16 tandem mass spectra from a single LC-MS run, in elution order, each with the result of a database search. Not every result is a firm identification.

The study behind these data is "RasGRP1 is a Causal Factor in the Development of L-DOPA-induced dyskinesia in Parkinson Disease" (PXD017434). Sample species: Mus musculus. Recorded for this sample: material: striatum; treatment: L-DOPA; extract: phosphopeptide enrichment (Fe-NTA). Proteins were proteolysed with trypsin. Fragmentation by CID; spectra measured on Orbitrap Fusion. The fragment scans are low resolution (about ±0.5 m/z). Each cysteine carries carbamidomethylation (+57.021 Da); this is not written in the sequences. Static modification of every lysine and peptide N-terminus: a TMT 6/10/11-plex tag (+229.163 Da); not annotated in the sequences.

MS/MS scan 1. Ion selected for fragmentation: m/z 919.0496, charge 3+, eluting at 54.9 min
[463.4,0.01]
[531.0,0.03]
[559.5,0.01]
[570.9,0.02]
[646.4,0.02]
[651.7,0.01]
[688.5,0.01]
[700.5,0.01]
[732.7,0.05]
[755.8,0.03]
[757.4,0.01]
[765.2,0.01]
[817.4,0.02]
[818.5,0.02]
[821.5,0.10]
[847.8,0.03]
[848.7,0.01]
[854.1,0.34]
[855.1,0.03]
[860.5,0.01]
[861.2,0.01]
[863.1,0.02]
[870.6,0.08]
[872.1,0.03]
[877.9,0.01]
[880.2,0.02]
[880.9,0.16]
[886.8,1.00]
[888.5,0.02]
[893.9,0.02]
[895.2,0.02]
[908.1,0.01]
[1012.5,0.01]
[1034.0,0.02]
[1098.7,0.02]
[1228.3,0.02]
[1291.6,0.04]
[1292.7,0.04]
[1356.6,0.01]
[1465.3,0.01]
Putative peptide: AEEEGGS(ph)EEEGSDRS(ph)PQESK
Estimated probability: 0.80
Alternatives: AEEEGGS(ph)EEEGS(ph)DRSPQESK 0.15
Protein: Neurofilament medium polypeptide (Nefm, P08553) | Taxon: Mus musculus
Matched peaks under the best match:
y11-H2O²⁺: 755.8
y5: 817.4
precursor-H3PO4³⁺: 886.8

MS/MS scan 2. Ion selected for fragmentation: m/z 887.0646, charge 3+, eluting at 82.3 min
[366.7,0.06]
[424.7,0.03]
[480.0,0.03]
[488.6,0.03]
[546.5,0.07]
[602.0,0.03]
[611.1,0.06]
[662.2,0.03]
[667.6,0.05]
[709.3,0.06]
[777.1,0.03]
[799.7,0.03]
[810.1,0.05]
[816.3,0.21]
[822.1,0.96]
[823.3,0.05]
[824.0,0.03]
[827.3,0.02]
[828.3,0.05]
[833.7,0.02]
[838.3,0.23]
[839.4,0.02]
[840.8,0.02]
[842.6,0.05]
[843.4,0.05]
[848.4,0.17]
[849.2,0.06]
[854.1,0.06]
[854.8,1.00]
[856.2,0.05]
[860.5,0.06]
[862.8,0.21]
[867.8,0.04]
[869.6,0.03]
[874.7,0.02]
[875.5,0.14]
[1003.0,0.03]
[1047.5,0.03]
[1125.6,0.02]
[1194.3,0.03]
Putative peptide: ESSESTNT(ph)T(ph)IEDEDTKVR
Estimated probability: 0.30
Alternatives: ESSES(ph)TNTT(ph)IEDEDTKVR 0.20; ESSEST(ph)NTT(ph)IEDEDTKVR 0.10
Matched peaks under the best match:
y7²⁺: 546.5
b4: 662.2
y9²⁺: 667.6
y11²⁺: 848.4
precursor-H3PO4³⁺: 854.8
b8-H3PO4: 1047.5
b17-H3PO4²⁺: 1194.3

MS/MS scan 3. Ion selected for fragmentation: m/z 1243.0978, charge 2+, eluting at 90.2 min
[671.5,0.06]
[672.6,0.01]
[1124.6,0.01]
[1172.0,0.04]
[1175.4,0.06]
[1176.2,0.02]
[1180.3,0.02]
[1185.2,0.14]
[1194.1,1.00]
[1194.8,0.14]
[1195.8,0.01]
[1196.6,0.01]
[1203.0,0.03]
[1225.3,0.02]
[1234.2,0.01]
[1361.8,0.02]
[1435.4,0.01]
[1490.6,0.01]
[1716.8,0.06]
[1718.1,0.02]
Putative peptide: TTRT(ph)PEEGGYSYEISEK
Estimated probability: 0.45
Alternatives: TT(ph)RTPEEGGYSYEISEK 0.10; T(ph)TRTPEEGGYSYEISEK 0.05
Matched peaks under the best match:
b4-H3PO4: 671.5
b4-H3PO4 iso1: 672.6
b7: 1124.6
precursor-H3PO4²⁺: 1194.1
y10: 1361.8
y13: 1716.8

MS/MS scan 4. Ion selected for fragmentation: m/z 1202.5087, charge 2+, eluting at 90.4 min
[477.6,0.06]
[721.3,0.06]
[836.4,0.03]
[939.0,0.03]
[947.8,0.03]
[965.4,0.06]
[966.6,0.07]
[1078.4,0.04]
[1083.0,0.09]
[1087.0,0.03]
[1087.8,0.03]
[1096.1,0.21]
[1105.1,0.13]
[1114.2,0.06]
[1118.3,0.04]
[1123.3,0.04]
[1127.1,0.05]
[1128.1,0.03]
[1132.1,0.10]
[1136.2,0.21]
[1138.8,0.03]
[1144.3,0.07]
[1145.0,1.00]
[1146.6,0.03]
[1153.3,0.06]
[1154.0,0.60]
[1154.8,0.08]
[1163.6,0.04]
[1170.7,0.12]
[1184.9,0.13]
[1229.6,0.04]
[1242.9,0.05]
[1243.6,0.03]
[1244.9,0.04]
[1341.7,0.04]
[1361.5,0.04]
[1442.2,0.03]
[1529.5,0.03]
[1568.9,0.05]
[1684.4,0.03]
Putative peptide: ESSES(ph)TNT(ph)TIEDEDTK
Estimated probability: 0.10
Alternatives: ES(ph)SES(ph)TNTTIEDEDTK 0.05; ESS(ph)ES(ph)TNTTIEDEDTK 0.05; ESS(ph)ESTNT(ph)TIEDEDTK 0.05
Matched peaks under the best match:
y4: 721.3
y5: 836.4
y6: 965.4
y7: 1078.4
b10-H3PO4: 1341.7

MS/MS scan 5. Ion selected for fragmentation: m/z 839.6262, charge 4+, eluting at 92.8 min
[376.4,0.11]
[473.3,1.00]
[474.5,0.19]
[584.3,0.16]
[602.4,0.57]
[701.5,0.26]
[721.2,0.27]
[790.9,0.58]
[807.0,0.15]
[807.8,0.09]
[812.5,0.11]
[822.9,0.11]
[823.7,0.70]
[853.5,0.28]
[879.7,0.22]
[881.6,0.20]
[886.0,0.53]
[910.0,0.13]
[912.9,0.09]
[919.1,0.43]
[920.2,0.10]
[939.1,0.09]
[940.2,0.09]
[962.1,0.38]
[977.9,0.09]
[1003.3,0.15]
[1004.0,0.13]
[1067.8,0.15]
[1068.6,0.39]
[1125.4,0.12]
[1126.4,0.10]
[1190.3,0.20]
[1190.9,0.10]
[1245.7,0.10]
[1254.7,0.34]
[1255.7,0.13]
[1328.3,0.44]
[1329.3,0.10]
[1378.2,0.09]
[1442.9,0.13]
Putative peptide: ETQT(ph)PLATHQSEEDEEDEEM(ox)VEPK
Estimated probability: 0.60
Alternatives: ET(ph)QTPLATHQSEEDEEDEEM(ox)VEPK 0.15; ETQTPLATHQS(ph)EEDEEDEEM(ox)VEPK 0.15; ETQTPLAT(ph)HQSEEDEEDEEM(ox)VEPK 0.05
Protein: Cytoplasmic dynein 1 intermediate chain 1 (Dync1i1, O88485) | Taxon: Mus musculus
Matched peaks under the best match:
y1: 376.4
y2: 473.3
y3-H2O: 584.3
y3: 602.4
y4: 701.5
y12-H2O²⁺: 853.5
b13²⁺ or b6-H3PO4: 881.6
b14²⁺: 939.1
b15²⁺: 1003.3
b16²⁺: 1067.8
b17²⁺: 1125.4
b18²⁺: 1190.3
y19²⁺ or b19-H2O²⁺: 1245.7
b19²⁺: 1254.7
b20²⁺: 1328.3

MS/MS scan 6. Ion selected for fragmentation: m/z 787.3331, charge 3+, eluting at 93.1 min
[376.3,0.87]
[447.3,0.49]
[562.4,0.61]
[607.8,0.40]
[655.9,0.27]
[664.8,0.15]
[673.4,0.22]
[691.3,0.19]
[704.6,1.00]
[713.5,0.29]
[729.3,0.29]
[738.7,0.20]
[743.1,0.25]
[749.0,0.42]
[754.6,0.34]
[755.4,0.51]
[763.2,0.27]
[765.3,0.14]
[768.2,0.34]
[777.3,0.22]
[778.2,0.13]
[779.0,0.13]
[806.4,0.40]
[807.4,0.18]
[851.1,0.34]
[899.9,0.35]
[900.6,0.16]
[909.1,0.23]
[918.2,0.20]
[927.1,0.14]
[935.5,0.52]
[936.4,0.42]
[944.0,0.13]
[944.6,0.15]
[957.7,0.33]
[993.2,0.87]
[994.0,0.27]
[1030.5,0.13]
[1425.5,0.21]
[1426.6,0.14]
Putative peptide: ES(ph)SDS(ph)TNTTIEDEDAK
Estimated probability: 0.15
Alternatives: ES(ph)S(ph)DSTNTTIEDEDAK 0.10; ESS(ph)DS(ph)TNTTIEDEDAK 0.10; ES(ph)SDST(ph)NTTIEDEDAK 0.10
Matched peaks under the best match:
y1: 376.3
y2: 447.3
y3: 562.4
b9-H3PO4²⁺: 607.8
y4-H2O: 673.4
y4: 691.3
b10²⁺: 713.5
b11-H3PO4²⁺: 729.3
precursor-H3PO4³⁺: 754.6
y12-H3PO4²⁺: 768.2
y5: 806.4
y5 iso1: 807.4
b13-H3PO4²⁺: 851.1
b13²⁺: 899.9
y14²⁺: 918.2
y6: 935.5
b15-H3PO4²⁺: 944.0
b14²⁺: 957.7
b15²⁺: 993.2
y7-H2O: 1030.5
b10: 1425.5
b10 iso1: 1426.6

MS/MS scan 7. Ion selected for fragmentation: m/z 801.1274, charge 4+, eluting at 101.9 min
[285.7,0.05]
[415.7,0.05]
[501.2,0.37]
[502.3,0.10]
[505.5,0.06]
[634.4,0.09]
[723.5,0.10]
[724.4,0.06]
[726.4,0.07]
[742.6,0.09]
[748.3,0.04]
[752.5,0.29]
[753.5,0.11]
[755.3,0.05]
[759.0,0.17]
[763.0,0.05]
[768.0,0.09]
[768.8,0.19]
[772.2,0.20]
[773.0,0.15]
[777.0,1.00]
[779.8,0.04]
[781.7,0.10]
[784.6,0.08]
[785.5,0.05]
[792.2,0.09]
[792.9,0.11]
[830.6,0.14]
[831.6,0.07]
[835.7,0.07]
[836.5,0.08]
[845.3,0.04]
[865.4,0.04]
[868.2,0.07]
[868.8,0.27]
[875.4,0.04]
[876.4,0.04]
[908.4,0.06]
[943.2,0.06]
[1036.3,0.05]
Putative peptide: MAS(ph)PPPSGPPSAAHTPFHQS(ph)PVEEK
Estimated probability: 0.70
Alternatives: MAS(ph)PPPSGPPSAAHT(ph)PFHQSPVEEK 0.20
Protein: Microtubule-associated protein 1A (Map1a, Q9QYR6) | Taxon: Mus musculus
Matched peaks under the best match:
y5²⁺: 415.7
b3-H3PO4: 501.2
b3-H3PO4 iso1: 502.3
y2: 505.5
y3: 634.4
y17³⁺: 723.5
y18³⁺: 742.6
b20-H3PO4³⁺: 759.0
precursor-H3PO4⁴⁺: 777.0
y5: 830.6
y5 iso1: 831.6
y22³⁺: 868.8
y13²⁺: 908.4

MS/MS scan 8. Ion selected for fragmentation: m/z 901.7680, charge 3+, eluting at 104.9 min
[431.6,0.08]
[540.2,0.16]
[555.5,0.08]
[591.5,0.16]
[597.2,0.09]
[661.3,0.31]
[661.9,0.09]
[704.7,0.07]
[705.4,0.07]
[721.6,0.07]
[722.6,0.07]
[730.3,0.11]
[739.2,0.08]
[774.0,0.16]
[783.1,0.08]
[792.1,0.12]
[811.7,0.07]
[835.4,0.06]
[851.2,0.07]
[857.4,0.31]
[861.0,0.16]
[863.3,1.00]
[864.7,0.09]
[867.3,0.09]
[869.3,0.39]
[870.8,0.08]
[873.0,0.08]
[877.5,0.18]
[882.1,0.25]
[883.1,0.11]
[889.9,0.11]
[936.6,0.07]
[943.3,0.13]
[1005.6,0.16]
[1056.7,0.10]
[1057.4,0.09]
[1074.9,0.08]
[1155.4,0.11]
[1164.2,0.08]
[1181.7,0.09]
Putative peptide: IPDSTHAQLESSSSS(ph)FESQK
Estimated probability: 0.50
Alternatives: IPDSTHAQLESS(ph)SSSFESQK 0.15; IPDSTHAQLESSS(ph)SSFESQK 0.10; IPDSTHAQLESSSS(ph)SFESQK 0.10
Protein: Regulating synaptic membrane exocytosis protein 2 (Rims2, Q9EQZ7) | Taxon: Mus musculus
Matched peaks under the best match:
b8²⁺: 540.2
b3: 555.5
y3: 591.5
b9²⁺: 597.2
b10²⁺: 661.3
b11²⁺: 704.7
b13-H2O²⁺: 783.1
b13²⁺: 792.1
b14²⁺: 835.4
y14-H3PO4²⁺: 863.3
y5: 867.3
precursor-H3PO4³⁺: 869.3
y6-H3PO4: 936.6
y17²⁺: 1074.9

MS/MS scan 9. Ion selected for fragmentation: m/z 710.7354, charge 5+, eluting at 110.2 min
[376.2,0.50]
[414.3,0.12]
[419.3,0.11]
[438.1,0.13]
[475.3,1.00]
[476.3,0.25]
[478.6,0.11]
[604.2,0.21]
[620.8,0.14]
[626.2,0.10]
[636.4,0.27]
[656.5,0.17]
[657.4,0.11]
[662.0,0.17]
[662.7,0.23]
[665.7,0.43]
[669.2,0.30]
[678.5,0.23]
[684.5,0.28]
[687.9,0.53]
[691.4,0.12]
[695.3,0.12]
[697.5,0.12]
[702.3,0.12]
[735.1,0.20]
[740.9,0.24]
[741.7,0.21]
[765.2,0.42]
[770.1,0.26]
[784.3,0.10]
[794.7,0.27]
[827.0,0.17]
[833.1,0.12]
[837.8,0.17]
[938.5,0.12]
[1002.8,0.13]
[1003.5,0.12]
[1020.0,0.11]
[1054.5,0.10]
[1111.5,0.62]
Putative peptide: AEGAGT(ph)EEEGT(ph)PKESEPQAAADATEVK
Estimated probability: 0.75
Alternatives: AEGAGT(ph)EEEGTPKESEPQAAADAT(ph)EVK 0.05; AEGAGT(ph)EEEGTPKES(ph)EPQAAADATEVK 0.05
Protein: Brain acid soluble protein 1 (Basp1, Q91XV3) | Taxon: Mus musculus
Matched peaks under the best match:
y1: 376.2
y2: 475.3
y2 iso1: 476.3
y3: 604.2
y11²⁺: 665.7
precursor-H3PO4⁵⁺: 691.4
y14²⁺: 837.8
b13²⁺: 938.5
b14²⁺: 1002.8
b8: 1054.5

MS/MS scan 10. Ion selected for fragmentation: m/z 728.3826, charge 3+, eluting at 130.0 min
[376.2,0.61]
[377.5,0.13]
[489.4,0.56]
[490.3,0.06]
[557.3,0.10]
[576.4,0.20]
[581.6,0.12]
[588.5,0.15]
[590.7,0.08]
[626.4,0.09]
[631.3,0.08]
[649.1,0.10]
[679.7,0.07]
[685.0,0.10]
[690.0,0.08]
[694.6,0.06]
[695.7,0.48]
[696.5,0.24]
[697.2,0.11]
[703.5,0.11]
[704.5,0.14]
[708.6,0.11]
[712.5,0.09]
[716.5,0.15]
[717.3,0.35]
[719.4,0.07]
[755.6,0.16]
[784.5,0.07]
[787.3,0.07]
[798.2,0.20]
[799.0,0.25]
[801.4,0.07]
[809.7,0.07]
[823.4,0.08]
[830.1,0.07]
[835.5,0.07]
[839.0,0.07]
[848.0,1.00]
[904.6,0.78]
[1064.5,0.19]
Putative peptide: QAQS(ph)PSGVSSEVEVLK
Estimated probability: 0.75
Alternatives: QAQSPS(ph)GVSSEVEVLK 0.10
Matched peaks under the best match:
y1: 376.2
y2: 489.4
y2 iso1: 490.3
b3: 557.3
b9²⁺: 576.4
y3: 588.5
b4-H3PO4: 626.4
b12-H3PO4²⁺: 685.0
precursor-H3PO4³⁺: 695.7
y4: 717.3
b13²⁺: 798.2
b14-H3PO4²⁺: 799.0
b14-H2O²⁺: 839.0
b14²⁺: 848.0
b15²⁺: 904.6
b8: 1064.5

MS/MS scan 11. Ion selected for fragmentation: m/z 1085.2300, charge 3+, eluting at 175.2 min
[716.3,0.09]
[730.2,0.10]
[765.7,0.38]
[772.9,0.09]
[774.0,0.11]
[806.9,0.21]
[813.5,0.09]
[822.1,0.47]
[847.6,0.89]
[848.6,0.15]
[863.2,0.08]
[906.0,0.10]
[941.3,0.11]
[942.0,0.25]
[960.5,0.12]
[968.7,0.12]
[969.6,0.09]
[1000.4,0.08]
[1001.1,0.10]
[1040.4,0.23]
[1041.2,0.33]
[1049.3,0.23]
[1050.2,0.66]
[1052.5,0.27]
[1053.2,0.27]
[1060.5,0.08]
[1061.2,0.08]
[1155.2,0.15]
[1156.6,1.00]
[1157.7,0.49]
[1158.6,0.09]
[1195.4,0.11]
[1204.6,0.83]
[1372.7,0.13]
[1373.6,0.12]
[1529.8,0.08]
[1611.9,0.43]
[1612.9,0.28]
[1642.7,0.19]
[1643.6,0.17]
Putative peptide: RGSGS(ph)VDETLFALPAASEPVIPSSAEK
Estimated probability: 0.35
Alternatives: RGS(ph)GSVDETLFALPAASEPVIPSSAEK 0.30; RGSGSVDET(ph)LFALPAASEPVIPSSAEK 0.25
Protein: Reticulon-4 (Rtn4, Q99P72) | Taxon: Mus musculus
Matched peaks under the best match:
b12-H3PO4²⁺: 716.3
b11²⁺: 730.2
b12²⁺: 765.7
b13-H3PO4²⁺: 772.9
y14²⁺: 806.9
b13²⁺: 822.1
y6: 847.6
y6 iso1: 848.6
y15²⁺: 863.2
b15²⁺: 906.0
y7: 960.5
b18-H3PO4²⁺: 1000.4
b19-H3PO4²⁺ or b18²⁺: 1049.3
b21-H3PO4²⁺: 1155.2
y9: 1156.6
y9 iso1: 1157.7
y11: 1372.7
y11 iso1: 1373.6
b12: 1529.8
y14: 1611.9
y14 iso1: 1612.9
b13: 1642.7
b13 iso1: 1643.6

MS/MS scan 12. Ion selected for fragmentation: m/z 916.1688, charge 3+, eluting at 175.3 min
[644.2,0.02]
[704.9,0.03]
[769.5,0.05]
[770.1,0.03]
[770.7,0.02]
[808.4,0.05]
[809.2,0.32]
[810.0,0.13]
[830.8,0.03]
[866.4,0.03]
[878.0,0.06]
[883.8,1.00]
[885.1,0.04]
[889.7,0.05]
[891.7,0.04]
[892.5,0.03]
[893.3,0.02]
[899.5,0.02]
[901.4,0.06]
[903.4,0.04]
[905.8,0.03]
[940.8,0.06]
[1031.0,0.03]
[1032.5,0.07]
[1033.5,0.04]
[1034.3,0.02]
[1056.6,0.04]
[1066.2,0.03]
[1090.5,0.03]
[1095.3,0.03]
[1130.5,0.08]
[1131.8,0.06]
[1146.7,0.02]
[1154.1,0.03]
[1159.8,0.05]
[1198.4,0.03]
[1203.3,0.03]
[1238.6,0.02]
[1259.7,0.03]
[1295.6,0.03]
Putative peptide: ASGQAFELILKPPS(ph)PISEAPR
Estimated probability: 0.85
Error: -1.0 ppm | Intensity explained: 58% | Backbone bonds with an ion: 4 of 20 | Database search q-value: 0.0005 | Protein: Stathmin-2 (Stmn2, P55821) | Taxon: Mus musculus
Matched peaks:
y7: 769.5
b11²⁺: 809.2
precursor-H3PO4³⁺: 883.8
b14-H3PO4²⁺: 940.8
y10-H3PO4: 1032.5
y10: 1130.5
b9: 1146.7
b10: 1259.7

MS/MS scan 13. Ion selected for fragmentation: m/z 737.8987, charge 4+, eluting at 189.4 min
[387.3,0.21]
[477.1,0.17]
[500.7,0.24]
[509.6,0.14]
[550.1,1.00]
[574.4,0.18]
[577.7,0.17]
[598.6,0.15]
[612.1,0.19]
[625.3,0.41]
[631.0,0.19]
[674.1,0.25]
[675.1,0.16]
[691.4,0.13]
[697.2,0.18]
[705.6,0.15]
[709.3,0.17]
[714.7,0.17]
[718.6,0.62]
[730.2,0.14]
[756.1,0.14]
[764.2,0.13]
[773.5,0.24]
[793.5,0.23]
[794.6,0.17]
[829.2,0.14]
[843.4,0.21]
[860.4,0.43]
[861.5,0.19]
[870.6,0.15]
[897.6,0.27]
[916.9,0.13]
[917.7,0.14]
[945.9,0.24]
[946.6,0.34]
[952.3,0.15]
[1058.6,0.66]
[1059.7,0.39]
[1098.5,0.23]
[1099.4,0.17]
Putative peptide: TPVFVSPTPPPPPPPLPSALSTSS(ph)LR
Estimated probability: 0.30
Alternatives: TPVFVSPTPPPPPPPLPSALSTS(ph)SLR 0.30; TPVFVSPTPPPPPPPLPSALS(ph)TSSLR 0.15; TPVFVSPTPPPPPPPLPSALST(ph)SSLR 0.15
Protein: Actin-binding protein WASF1 (Wasf1, Q8R5H6) | Taxon: Mus musculus
Matched peaks under the best match:
y5-H2O: 625.3
y6: 730.2
b5: 773.5
y7: 843.4
b6: 860.4
b6 iso1: 861.5
y17²⁺: 897.6
y18²⁺: 945.9
b8: 1058.6
b8 iso1: 1059.7
y10: 1098.5
y10 iso1: 1099.4

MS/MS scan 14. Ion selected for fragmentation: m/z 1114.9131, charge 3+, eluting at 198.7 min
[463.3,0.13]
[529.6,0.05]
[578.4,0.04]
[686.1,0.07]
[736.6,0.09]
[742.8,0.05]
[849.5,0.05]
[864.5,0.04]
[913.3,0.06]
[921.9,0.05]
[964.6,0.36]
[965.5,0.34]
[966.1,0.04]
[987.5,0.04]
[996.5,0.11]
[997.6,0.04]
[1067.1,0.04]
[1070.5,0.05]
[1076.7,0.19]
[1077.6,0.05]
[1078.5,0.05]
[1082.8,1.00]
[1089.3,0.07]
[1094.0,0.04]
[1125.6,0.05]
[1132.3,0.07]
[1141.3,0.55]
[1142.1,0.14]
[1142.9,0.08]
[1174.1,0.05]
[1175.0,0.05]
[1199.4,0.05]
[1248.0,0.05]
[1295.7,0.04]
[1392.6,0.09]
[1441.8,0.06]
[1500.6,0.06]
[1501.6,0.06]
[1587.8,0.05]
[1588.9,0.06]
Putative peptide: VLSPLRSPPLLGSES(ph)PYEDFLSADSK
Estimated probability: 0.45
Alternatives: VLSPLRSPPLLGS(ph)ESPYEDFLSADSK 0.20; VLSPLRS(ph)PPLLGSESPYEDFLSADSK 0.20; VLS(ph)PLRSPPLLGSESPYEDFLSADSK 0.05
Protein: Microtubule-associated protein 1B (Map1b, P14873) | Taxon: Mus musculus
Matched peaks under the best match:
y2: 463.3
y3: 578.4
y5: 736.6
y6: 849.5
b7-H2O: 964.6
y7: 996.5
y7 iso1: 997.6
b19²⁺: 1174.1
b12-H2O: 1441.8
y11: 1500.6
y11 iso1: 1501.6

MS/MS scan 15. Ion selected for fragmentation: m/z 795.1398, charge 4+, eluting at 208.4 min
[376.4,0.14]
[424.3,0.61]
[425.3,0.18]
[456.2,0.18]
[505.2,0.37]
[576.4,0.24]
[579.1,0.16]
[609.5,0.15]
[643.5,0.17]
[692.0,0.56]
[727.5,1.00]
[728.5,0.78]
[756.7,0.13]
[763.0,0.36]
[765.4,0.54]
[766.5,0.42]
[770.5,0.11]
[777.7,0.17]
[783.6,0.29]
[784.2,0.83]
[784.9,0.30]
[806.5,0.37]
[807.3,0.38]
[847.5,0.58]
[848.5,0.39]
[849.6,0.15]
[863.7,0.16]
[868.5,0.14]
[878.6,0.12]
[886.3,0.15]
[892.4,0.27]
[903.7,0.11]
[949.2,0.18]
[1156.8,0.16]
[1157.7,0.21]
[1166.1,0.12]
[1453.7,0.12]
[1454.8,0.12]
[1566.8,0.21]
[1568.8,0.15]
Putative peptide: GS(ph)GS(ph)VDETLFALPAASEPVIPSSAEK
Estimated probability: 0.70
Alternatives: GSGS(ph)VDET(ph)LFALPAASEPVIPSSAEK 0.10; GS(ph)GSVDET(ph)LFALPAASEPVIPSSAEK 0.10
Protein: Reticulon-4 (Rtn4, Q99P72) | Taxon: Mus musculus
Matched peaks under the best match:
y1: 376.4
y6²⁺: 424.3
y2: 505.2
y3: 576.4
y9²⁺: 579.1
y10²⁺: 643.5
b10²⁺: 692.0
b11²⁺: 727.5
b13-H3PO4²⁺: 783.6
y14²⁺: 806.5
y6: 847.5
y6 iso1: 848.5
b6: 892.4
b15²⁺: 903.7
y9: 1156.8
b20²⁺ or b21-H3PO4²⁺: 1166.1
b11: 1453.7
b11 iso1: 1454.8
b12: 1566.8

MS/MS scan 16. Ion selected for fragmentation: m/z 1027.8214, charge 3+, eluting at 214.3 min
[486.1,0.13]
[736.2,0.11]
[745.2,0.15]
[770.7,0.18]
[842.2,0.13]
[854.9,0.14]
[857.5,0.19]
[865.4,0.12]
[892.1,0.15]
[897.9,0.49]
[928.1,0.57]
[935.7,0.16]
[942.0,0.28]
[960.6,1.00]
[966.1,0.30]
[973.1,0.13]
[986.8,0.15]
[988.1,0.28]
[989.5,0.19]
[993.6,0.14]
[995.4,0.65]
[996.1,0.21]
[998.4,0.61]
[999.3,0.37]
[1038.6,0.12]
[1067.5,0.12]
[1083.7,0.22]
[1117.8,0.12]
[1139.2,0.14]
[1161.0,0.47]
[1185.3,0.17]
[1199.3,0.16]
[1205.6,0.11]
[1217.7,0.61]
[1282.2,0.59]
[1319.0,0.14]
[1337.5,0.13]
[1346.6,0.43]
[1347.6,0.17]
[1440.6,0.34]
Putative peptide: AIEQADLLQEEDES(ph)PRSVLEEMGLA
Estimated probability: 0.85
Error: -1.3 ppm | Intensity explained: 27% | Backbone bonds with an ion: 7 of 24 | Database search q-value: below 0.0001 | Protein: AP-1 complex subunit sigma-1A (Ap1s1, P61967) | Taxon: Mus musculus
Matched peaks:
b6 or b13²⁺: 857.5
b14-H3PO4²⁺: 892.1
y16²⁺: 935.7
b15²⁺: 989.5
precursor-H3PO4³⁺: 995.4
b16²⁺: 1067.5
b8: 1083.7
b18²⁺: 1161.0
b21²⁺: 1346.6
b23²⁺: 1440.6